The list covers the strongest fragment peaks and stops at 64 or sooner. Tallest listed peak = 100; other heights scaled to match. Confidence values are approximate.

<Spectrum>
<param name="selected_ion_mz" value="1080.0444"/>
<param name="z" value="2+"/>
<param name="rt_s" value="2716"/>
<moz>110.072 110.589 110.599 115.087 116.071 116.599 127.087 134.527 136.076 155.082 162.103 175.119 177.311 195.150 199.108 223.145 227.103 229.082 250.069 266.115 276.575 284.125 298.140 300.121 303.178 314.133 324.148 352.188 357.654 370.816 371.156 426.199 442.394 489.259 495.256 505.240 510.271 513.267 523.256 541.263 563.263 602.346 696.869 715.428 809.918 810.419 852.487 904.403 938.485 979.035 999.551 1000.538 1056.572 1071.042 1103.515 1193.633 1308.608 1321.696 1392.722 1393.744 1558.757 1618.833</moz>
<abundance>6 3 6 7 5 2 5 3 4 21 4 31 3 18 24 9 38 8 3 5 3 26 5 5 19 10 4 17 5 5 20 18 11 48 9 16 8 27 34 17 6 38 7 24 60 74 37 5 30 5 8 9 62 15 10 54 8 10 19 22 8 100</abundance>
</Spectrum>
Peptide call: GPESGLPEAQHGFHLLWQR [near certain]
PTMs: none
Calculated monoisotopic mass: 2158.0708 Da
Precursor error: +1.6 ppm
Protein: KICSTOR complex protein kaptin (KPTN, Q9Y664)
Residues: 342-360
Residues the ladder does not order: G1-P2, G5-L6, P7-E8
Labelled peaks: 110.072 is immonium H | 127.087 is a2 | 155.082 is b2 | 175.119 is y1 | 199.108 is int(PE-CO) | 227.103 is int(PE) | 266.115 is b3-H2O | 284.125 is b3 | 298.140 is int(PEA) | 303.178 is y2 | 314.133 is int(PES) | 371.156 is b4 | 426.199 is int(PEAQ) | 489.259 is y3 | 513.267 is a6 | 523.256 is b6-H2O | 541.263 is b6 | 563.263 is int(PEAQH) | 602.346 is y4 | 696.869 is y11 2+ | 715.428 is y5 | 809.918 is y13 2+ | 810.419 is y13 2+ iso1 | 852.487 is y6 | 938.485 is y16 2+ | 999.551 is y7 | 1056.572 is y8 | 1071.042 is precursor-H2O 2+ | 1103.515 is b11 | 1193.633 is y9 | 1321.696 is y10 | 1392.722 is y11 | 1618.833 is y13

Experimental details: In terms of species, the sample is from Homo sapiens. Protease: trypsin. These are HCD spectra.